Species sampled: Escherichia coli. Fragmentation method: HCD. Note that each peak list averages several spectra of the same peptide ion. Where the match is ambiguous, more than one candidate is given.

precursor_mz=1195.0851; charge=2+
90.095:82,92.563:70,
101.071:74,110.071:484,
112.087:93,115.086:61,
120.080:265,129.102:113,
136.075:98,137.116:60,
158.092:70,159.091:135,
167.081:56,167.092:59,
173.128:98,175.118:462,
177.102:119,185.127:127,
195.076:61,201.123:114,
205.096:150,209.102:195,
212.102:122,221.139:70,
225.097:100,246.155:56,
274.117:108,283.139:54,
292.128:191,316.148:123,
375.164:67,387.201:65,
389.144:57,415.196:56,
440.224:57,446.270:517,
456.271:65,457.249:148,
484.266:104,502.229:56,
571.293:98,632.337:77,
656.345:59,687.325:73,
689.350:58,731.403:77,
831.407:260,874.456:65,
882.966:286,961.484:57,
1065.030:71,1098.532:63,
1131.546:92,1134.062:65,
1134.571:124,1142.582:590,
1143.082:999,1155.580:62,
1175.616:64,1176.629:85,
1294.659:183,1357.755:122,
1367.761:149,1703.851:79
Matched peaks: 101.071 immonium Q; 110.071 immonium H; 112.087 immonium R-NH3; 120.080 immonium F; 158.092 y(1)-NH3+; 175.118 y(1)+; 446.270 y(4)+; 456.271 a(4)+; 484.266 b(4)+; 571.293 b(5)+; 632.337 y(6)+; 731.403 y(7)+; 961.484 y(9)+; 1175.616 y(11)+; 1176.629 y(11)+ iso1; 1703.851 y(16)+
Top hit: KFAHSN(deam)GQLN(deam)DTLTEVADGTLR
Probability: 90%
Chemical formula: C101H161N29O38
Calculated mass: 2388.1557 Da
Intensity explained: 30%
Backbone bonds with an ion: 9 of 21
Source protein: NADPH:quinone oxidoreductase MdaB (mdaB, P0AEY5)
Protein positions: 12-33
Species: Escherichia coli